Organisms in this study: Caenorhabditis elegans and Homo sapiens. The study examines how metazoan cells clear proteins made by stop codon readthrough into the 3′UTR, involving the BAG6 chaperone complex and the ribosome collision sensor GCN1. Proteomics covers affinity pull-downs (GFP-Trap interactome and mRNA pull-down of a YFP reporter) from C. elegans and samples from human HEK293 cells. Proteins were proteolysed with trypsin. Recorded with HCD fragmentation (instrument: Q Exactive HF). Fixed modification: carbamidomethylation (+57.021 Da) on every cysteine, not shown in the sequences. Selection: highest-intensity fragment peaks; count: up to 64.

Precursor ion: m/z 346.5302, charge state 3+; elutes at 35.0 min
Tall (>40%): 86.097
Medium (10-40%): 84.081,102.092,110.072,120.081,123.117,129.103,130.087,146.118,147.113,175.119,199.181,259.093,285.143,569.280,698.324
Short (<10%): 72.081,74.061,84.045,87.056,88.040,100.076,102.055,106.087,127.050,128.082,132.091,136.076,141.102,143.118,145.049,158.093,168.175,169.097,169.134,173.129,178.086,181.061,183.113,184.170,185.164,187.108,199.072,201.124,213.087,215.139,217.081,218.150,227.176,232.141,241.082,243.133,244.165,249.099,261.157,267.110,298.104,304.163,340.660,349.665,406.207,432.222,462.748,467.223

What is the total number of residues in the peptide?
It has 8 residues.

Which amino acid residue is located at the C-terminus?
Arginine, symbol R.

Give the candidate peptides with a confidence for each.
1. LLLEHQER: 99%

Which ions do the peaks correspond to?
| m/z | ion |
|---|---|
| 84.05 | imm E-H2O |
| 86.10 | imm L/I |
| 102.06 | imm E |
| 110.07 | imm H |
| 158.09 | y1-NH3 |
| 175.12 | y1 |
| 199.18 | a2 |
| 215.14 | internal LE-CO |
| 227.18 | b2 |
| 243.13 | internal LE |
| 249.10 | internal EH-H2O |
| 267.11 | internal EH |
| 285.14 | y4++ |
| 304.16 | y2 |
| 340.66 | y5-H2O++ |
| 349.67 | y5++ |
| 406.21 | y6++ |
| 432.22 | y3 |
| 462.75 | y7++ |
| 569.28 | y4 |
| 698.32 | y5 |

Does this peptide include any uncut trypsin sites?
Zero missed sites.

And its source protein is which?
Lebercilin domain-containing protein (CELE_F18H3.4, Q19580, Caenorhabditis elegans), residues 112 to 119.

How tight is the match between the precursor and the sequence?
The expected m/z is 346.5295, making the error +2.1 ppm.